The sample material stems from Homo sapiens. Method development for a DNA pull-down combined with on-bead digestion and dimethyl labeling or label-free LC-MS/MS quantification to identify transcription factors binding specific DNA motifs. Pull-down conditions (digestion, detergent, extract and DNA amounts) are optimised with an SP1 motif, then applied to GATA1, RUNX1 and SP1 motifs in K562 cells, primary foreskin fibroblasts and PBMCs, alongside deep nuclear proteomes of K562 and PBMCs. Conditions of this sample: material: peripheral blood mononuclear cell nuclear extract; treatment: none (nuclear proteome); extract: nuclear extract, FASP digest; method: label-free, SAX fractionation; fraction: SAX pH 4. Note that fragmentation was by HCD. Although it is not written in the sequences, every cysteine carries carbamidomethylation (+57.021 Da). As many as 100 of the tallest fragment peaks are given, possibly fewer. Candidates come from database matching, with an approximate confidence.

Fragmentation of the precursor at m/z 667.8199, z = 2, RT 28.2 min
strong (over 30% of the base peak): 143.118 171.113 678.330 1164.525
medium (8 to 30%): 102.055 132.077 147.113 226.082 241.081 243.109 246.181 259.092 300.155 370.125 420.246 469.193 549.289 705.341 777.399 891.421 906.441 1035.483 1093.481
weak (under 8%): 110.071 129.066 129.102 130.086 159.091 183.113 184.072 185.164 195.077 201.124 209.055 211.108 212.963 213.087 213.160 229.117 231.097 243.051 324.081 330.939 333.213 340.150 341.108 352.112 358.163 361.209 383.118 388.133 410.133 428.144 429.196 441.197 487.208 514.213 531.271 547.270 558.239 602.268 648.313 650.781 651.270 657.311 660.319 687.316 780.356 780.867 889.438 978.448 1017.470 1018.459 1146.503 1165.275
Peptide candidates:
1. AVEEEVEESSVK - 99%
Monoisotopic mass: 1333.6249 Da; Explained intensity: 74%; Bond coverage: 10 of 11; Source protein: Nesprin-2 (SYNE2, Q8WXH0); Protein's organism: Homo sapiens; Observed mass: 1333.625 Da
Identified fragments:
- 143.118: a2
- 171.113: b2
- 678.330: y6
- 1164.525: y10
- 777.399: y7
- 1035.483: y9
- 906.441: y8
- 549.289: y5
- 259.092: internal-EE
- 147.113: y1
- 241.081: internal-EE-H2O
- 102.055: immonium E
- 420.246: y4
- 370.125: internal-EEE-H2O
- 246.181: y2
- 300.155: b3
- 129.102: y1-H2O
- 130.086: y1-NH3
- 229.117: internal-VE
- 388.133: internal-EEE
- 333.213: y3
- 231.097: internal-EE-CO
- 558.239: b5
- 429.196: b4
- 660.319: y6-H2O
- 340.150: internal-VEE-H2O
- 358.163: internal-VEE
- 1017.470: y9-H2O
- 657.311: b6
- 211.108: internal-VE-H2O
- 1018.459: y9-NH3
- 201.124: internal-VE-CO